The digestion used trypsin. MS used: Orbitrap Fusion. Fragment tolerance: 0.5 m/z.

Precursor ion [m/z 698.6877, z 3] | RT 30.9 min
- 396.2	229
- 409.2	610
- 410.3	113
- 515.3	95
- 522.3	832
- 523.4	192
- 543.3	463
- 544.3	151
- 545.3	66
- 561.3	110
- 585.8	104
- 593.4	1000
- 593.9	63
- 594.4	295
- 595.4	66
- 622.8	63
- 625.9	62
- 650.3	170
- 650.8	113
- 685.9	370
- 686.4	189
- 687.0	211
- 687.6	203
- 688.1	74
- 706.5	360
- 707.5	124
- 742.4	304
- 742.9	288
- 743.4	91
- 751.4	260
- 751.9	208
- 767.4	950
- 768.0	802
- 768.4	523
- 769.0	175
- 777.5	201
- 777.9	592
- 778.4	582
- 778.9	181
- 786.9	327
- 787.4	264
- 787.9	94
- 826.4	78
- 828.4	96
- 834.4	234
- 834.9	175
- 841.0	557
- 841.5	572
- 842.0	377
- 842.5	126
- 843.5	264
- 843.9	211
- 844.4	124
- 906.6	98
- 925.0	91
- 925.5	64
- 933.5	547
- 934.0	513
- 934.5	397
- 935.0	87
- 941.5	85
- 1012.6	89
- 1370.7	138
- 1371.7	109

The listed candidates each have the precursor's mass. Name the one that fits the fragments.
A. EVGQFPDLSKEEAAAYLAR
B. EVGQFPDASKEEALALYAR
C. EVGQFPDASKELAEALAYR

B. Tally of matched b and y ions: 9 for A, 17 for B and 15 for C.

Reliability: 99%
Peak annotations: 593.4 y5, 767.4 y14^2, 522.3 y4, 409.2 y3, 777.9 b15-H2O^2, 841.0 y15^2, 933.5 y17^2, 685.9 b13-H2O^2, 706.5 y6, 786.9 b15^2, 742.4 b14-H2O^2, 843.5 b16^2, 751.4 b14^2, 834.4 b16-H2O^2, 396.2 b4-H2O, 777.5 y7, 523.4 y4 13C, 1370.7 b13-H2O, 707.5 y6 13C, 410.3 y3 13C, 650.8 b12-NH3^2 or b12-H2O^2, 561.3 b5, 1371.7 b13-H2O 13C, 585.8 b11-H2O^2, 906.6 y8, 826.4 b8-H2O, 622.8 y17^3, 625.9 y11^2